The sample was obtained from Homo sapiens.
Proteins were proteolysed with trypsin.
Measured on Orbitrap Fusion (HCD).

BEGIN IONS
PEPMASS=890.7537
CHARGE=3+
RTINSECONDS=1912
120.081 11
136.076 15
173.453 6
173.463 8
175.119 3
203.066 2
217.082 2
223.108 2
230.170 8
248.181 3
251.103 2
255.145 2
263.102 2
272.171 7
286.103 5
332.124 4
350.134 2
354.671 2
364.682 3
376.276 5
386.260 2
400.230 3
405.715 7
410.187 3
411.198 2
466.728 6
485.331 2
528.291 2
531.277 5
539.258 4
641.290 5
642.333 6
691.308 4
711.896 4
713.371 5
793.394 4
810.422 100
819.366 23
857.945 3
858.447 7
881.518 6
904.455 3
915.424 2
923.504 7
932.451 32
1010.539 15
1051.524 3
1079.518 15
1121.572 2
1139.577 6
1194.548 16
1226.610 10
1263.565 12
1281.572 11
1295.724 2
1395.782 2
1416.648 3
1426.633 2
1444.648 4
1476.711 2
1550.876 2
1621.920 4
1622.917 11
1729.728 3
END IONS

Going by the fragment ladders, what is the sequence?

The precursor has m/z 890.7537 and charge 3+, which gives a neutral mass of 2669.239 Da.

y ions, from the C-terminus, starting at water plus a proton (19.018):
y1 175.119: +156.101 = R
y2 272.171: +97.052 = P
y3 400.230: +128.059 = Q
y4 528.291: +128.061 = Q
y5 642.333: +114.042 = N
y6 713.371: +71.038 = A
y7 810.422: +97.051 = P
y8 923.504: +113.082 = L/I
y9 1010.539: +87.035 = S
y10 1139.577: +129.038 = E
y11 1226.610: +87.033 = S
y13 1476.711: +250.101 = perhaps S + Y (order unknown)
From the last y ion to the intact peptide (MH+): 1193.54 = a stretch of undetermined residues

b series, N-terminal end first, starting from the mass of a proton (1.007):
b2 531.277: +530.270 = perhaps D + W, after taking off the terminal +229.16 (order unknown)
b3 691.308: +160.031 = C(+57.02)
b4 819.366: +128.058 = Q
b5 932.451: +113.085 = L/I
b6 1079.518: +147.067 = F
b7 1194.548: +115.030 = D
b8 1281.572: +87.024 = S
b9 1444.648: +163.076 = Y

These singly charged ions give only part of the sequence: <gap 530.270>C[+57.0215]QLFDSYSESLPANQQPR. L is written for L/I.

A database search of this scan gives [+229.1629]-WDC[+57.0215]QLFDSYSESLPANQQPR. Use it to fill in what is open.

Gap 530.270 -> [+229.1629]-WD (530.269)
The whole peptide comes to 2669.238 Da, against 2669.239 measured.

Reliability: 0.99
Marked peaks: 175.119 -> y1, 272.171 -> y2, 400.230 -> y3, 528.291 -> y4, 642.333 -> y5, 713.371 -> y6, 810.422 -> y7, 405.715 -> y7++, 923.504 -> y8, 1010.539 -> y9, 1139.577 -> y10, 1226.610 -> y11, 1476.711 -> y13, 531.277 -> b2, 691.308 -> b3, 819.366 -> b4, 932.451 -> b5, 1079.518 -> b6, 1194.548 -> b7, 1281.572 -> b8, 1444.648 -> b9, 255.145 -> y2-NH3, 793.394 -> y7-NH3, 1121.572 -> y10-H2O, 915.424 -> b5-NH3, 1263.565 -> b8-H2O, 1426.633 -> b9-H2O, 1729.728 -> b12-H2O, 904.455 -> a5, 1051.524 -> a6, 1416.648 -> a9, 203.066 -> int DS, 217.082 -> int SE, 223.108 -> int SY-CO, 251.103 -> int SY, 263.102 -> int FD, 332.124 -> int FDS-H2O, 350.134 -> int FDS, 411.198 -> int PANQ, 539.258 -> int PANQQ, 120.081 -> imm. F, 136.076 -> imm. Y, 230.170 -> whole tag